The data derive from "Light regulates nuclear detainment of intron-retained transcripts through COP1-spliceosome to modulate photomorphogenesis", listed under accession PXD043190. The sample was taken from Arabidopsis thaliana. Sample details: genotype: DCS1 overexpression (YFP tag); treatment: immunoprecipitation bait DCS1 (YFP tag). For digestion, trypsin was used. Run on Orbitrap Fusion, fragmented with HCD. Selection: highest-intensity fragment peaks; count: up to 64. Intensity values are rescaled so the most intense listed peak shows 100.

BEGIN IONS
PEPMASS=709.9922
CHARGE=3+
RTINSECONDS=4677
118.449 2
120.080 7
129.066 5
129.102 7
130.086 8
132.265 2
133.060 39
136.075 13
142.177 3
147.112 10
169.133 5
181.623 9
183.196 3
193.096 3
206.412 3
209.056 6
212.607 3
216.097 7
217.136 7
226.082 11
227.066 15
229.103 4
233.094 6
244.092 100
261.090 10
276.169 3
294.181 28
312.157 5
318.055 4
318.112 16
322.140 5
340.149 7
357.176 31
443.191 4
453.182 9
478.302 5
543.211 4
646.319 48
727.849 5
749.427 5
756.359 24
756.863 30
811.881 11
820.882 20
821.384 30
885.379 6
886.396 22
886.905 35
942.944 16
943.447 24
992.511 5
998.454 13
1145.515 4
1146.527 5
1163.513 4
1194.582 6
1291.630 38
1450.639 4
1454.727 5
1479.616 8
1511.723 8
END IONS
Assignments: Imm-F (120.080); y1-H2O (129.102); y1-NH3 (130.086); Imm-Y (136.075); y1 (147.112); a2 (216.097); b2-H2O (226.082); b2-NH3 (227.066); int. ME-CO (233.094); b2 (244.092); int. ME (261.090); y2-H2O (276.169); y2 (294.181); int. MEG (318.112); b3-NH3 (340.149); b3 (357.176); y4 (478.302); y11 2+ (646.319); y12 2+ (727.849); y6 (749.427); y13 2+ (756.359); y13 2+ 13C (756.863); y14-H2O 2+ (811.881); y14 2+ (820.882); y14 2+ 13C (821.384); y15 2+ (886.396); y15 2+ 13C (886.905); y16 2+ (942.944); y16 2+ 13C (943.447); y8 (992.511); y17-NH3 2+ (998.454); y10 (1194.582); y11 (1291.630); y13 (1511.723)
ID: DQLMEGYPSDQDRDAIFK
Conf.: almost certain
Other contenders: none
Calculated mass: 2126.9579 Da
Share of listed intensity explained: 79%
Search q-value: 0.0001
From protein: Protein THYLAKOID FORMATION 1, chloroplastic (THF1, Q9SKT0)
Taxon: Arabidopsis thaliana
Peptide ends: one end was not made by the enzyme
Order not fixed by the main ion series: D1-Q2, S9-D10, Q11-D12, R13-D14, A15-I16